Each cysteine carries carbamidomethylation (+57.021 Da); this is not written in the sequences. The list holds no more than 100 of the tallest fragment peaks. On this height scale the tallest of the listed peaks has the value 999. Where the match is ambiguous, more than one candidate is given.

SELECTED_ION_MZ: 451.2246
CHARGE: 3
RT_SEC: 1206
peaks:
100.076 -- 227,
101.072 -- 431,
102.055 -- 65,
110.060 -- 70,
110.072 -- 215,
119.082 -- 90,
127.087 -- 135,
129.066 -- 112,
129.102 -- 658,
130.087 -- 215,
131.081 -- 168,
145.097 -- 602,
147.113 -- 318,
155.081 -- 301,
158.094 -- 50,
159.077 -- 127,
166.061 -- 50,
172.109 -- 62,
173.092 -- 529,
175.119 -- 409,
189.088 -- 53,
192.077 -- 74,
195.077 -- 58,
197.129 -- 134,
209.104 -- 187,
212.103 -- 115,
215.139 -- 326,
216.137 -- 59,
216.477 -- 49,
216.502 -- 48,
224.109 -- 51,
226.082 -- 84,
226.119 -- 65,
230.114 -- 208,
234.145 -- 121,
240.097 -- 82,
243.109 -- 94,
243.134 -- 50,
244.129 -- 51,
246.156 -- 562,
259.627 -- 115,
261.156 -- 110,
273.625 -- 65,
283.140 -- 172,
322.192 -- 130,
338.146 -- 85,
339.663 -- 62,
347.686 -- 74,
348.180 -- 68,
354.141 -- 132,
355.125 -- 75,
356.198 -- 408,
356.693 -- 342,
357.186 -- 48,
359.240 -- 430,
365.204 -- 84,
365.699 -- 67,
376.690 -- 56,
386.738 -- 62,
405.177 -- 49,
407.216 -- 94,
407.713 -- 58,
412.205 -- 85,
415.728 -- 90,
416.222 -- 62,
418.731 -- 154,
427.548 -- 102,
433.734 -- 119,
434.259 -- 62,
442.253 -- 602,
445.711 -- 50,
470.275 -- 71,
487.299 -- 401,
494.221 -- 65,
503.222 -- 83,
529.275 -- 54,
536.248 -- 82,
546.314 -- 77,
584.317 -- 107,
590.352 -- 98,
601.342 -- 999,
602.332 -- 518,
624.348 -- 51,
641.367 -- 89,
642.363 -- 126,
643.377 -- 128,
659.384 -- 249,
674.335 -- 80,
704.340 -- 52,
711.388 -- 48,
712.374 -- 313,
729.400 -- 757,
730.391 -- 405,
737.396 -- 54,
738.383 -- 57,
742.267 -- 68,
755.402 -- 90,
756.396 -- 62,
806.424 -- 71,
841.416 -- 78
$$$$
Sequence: AHEAHSEGVSLSK - very likely
Modified residues: none
Molecular formula: C56H90N18O21
Cleavages seen: 9 of 12
Measured neutral mass: 1350.652 Da
Peak labels:
ion	m/z
y1	147.113
y2	234.145
y4	434.259
y6	590.352
y8	806.424
y12+++	427.548
b2	209.104
b3	338.146
b5++	273.625
b10++	503.222
y1-H2O	129.102
y1-NH3	130.087
y2-H2O	216.137
b10-H2O++	494.221
immonium E	102.055
immonium H	110.072

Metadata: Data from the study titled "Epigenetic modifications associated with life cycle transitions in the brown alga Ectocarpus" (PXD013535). The sample material stems from Ectocarpus siliculosus. Sample details: strain: Ec32; material: histones from isolated nuclei; extract: acid-extracted histones, SDS-PAGE gel band, protease digest. The digestion used trypsin. The instrument was Q Exactive HF-X, and the fragmentation method was HCD.